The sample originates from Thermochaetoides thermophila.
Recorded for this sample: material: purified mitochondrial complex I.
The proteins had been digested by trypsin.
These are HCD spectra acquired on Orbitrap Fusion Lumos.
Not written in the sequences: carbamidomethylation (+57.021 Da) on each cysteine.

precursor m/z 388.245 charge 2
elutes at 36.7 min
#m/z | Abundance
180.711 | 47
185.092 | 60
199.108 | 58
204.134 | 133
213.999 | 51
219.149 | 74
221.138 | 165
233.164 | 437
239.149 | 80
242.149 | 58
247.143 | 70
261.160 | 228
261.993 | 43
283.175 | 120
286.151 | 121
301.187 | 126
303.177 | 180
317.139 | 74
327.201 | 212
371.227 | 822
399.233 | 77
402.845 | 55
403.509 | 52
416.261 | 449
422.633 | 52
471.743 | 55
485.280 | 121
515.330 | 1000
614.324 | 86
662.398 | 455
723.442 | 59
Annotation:
  219.149 FV-CO internal
  233.164 a(2)
  242.149 LGA internal
  247.143 FV internal
  261.160 b(2)
  286.151 y(3)-NH3
  303.177 y(3)
  399.233 y(4)-NH3
  416.261 y(4)
  515.330 y(5)
  662.398 y(6)
Proposed sequence: IFVLGAR 0.95
Mods: none
Explained intensity: 56%
Bond coverage: 4 of 6
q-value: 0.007
Source protein: Uncharacterized protein (CTHT_0024080, G0S549)
Residues: 309-315
Precursor neutral mass: 774.475 Da